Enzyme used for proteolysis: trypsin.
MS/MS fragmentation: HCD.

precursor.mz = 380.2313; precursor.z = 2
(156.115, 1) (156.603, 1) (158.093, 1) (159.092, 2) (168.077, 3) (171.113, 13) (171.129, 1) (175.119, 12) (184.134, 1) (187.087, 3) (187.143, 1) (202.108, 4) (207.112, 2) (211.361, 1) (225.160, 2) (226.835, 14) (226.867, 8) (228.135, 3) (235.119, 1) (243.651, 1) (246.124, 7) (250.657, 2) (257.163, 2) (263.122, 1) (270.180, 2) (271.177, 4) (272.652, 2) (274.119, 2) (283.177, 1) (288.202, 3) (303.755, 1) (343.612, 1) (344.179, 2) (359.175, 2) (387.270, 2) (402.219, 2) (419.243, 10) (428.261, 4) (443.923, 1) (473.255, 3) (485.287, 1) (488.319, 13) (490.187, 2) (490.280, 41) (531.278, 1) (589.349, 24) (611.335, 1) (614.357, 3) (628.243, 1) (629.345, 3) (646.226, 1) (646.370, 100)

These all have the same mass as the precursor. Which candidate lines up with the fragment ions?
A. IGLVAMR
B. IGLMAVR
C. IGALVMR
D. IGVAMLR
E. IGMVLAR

Chosen: D (IGVAMLR). Count of matched b and y ions: 4 for A, 4 for B, 4 for C, 8 for D and 4 for E.

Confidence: 99%
Assigned peaks:
| m/z | ion |
|---|---|
| 158.093 | y1-17 |
| 171.113 | b2 |
| 175.119 | y1 |
| 228.135 | internal-GVA |
| 270.180 | b3 |
| 271.177 | y2-17 |
| 288.202 | y2 |
| 359.175 | internal-GVAM |
| 402.219 | y3-17 |
| 419.243 | y3 |
| 473.255 | y4-17 |
| 490.280 | y4 |
| 589.349 | y5 |
| 629.345 | y6-17 |
| 646.370 | y6 |